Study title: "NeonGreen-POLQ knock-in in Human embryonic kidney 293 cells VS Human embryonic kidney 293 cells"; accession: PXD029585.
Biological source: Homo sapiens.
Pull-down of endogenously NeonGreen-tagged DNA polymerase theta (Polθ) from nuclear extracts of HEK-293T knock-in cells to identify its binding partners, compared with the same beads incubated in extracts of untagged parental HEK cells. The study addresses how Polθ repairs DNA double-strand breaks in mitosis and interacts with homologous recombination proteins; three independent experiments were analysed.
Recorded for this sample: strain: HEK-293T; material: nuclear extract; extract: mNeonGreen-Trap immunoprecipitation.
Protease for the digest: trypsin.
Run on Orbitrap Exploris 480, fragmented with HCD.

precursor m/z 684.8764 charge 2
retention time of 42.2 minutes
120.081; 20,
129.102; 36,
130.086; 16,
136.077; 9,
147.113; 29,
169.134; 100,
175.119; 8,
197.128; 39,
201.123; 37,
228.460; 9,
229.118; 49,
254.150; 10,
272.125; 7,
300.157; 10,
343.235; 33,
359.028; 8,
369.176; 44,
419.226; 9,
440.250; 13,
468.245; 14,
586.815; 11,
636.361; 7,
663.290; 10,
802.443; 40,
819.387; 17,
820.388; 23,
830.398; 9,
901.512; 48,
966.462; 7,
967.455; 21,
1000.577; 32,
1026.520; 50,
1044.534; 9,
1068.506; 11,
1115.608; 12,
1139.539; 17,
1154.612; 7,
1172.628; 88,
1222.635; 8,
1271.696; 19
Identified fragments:
- 129.102: y1-H2O
- 130.086: y1-NH3
- 147.113: y1
- 169.134: a2
- 197.128: b2
- 254.150: b3
- 272.125: int(VGD)
- 343.235: y3
- 369.176: b4
- 440.250: y4-H2O
- 468.245: b5
- 586.815: y11 2+
- 802.443: y7
- 901.512: y8
- 1000.577: y9
- 1026.520: b10
- 1115.608: y10
- 1154.612: y11-H2O
- 1172.628: y11
- 1222.635: b12
- 1271.696: y12
Matches:
  PVGDVVSTRDPVK - high, 99%
Modified residues: none
Molecular formula: C59H101N17O20
Mass error: -1.9 ppm
Bonds covered: 8 of 12
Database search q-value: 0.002
Termini: one end was not made by the enzyme
Order not fixed by the main ion series: S7-D10, P11-V12